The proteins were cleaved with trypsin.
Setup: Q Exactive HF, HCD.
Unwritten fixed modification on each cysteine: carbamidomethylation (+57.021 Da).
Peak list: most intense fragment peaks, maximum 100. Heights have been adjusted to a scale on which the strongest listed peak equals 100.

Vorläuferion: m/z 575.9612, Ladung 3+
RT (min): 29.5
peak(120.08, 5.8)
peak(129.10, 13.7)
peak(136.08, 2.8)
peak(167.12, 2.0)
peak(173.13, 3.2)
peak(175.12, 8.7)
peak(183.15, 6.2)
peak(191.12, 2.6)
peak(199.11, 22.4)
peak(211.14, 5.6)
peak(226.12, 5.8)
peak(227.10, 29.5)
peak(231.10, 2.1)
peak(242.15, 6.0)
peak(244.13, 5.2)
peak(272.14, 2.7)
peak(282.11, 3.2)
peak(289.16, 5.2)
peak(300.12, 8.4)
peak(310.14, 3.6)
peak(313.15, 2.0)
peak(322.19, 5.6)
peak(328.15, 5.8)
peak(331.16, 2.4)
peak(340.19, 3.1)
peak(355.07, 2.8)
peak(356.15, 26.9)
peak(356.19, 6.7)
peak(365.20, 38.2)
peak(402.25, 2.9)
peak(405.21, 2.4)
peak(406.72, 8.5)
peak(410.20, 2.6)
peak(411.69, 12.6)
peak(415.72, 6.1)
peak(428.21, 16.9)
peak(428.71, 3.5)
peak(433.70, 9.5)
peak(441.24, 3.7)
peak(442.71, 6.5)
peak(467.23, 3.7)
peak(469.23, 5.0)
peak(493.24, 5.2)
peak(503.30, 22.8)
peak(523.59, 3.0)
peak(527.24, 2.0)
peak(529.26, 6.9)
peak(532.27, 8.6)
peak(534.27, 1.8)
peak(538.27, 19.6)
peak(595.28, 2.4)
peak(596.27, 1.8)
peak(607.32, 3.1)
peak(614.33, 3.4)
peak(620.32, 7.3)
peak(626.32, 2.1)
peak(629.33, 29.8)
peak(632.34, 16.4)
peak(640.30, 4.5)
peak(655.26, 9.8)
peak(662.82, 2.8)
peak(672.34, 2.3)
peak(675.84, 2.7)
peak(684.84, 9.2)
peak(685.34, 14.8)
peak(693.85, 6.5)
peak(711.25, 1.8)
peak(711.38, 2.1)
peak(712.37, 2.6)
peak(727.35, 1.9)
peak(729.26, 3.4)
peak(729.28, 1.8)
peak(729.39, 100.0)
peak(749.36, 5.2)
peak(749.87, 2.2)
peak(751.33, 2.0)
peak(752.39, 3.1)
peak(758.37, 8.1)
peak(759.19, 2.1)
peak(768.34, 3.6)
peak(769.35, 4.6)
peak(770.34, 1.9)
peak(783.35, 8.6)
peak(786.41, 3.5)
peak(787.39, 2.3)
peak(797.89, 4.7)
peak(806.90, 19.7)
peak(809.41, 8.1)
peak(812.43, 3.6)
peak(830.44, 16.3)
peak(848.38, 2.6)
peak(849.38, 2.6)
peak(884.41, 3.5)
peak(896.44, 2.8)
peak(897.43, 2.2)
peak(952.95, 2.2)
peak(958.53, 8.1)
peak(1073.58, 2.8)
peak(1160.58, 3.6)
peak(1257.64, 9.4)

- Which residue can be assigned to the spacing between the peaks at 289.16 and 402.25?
  That is a gap of 113.09, so it matches leucine or isoleucine (L/I) (residue mass 113.08).

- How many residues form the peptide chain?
  15 amino acid residues.

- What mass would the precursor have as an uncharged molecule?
  1724.862 Da, obtained as 3 × (m/z − 1.00728).

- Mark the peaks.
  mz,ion
175.12,y1+
289.16,y2+
402.25,y3+
503.30,y4+
632.34,y5+
729.39,y6+
365.20,y6++
830.44,y7+
415.72,y7++
958.53,y8+
1160.58,y10+
1257.64,y11+
629.33,y11++
693.85,y12++
758.37,y13++
806.90,y14++
538.27,y14+++
211.14,b2+
340.19,b3+
469.23,b4+
768.34,b7+
896.44,b8+
662.82,b12++
272.14,y2-NH3+
614.33,y5-H2O+
711.38,y6-H2O+
356.19,y6-H2O++
812.43,y7-H2O+
406.72,y7-H2O++
620.32,y11-H2O++
684.84,y12-H2O++
685.34,y12-NH3++
749.36,y13-H2O++
797.89,y14-H2O++
183.15,a2+
441.24,a4+
199.11,int(TP)
227.10,int(PE)
231.10,int(ET)
244.13,int(DK)
282.11,int(PSD-H2O)
300.12,int(PSD)
310.14,int(TPE-H2O)
313.15,int(SDK-H2O)
328.15,int(TPE)
331.16,int(SDK)
356.15,int(PEE)
428.21,int(PSDK)
529.26,int(PSDKT)
626.32,int(PSDKTP)
655.26,int(PEEPSD)

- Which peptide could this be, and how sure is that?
  1) IPEEPSDKTPETINR (confidence 0.99)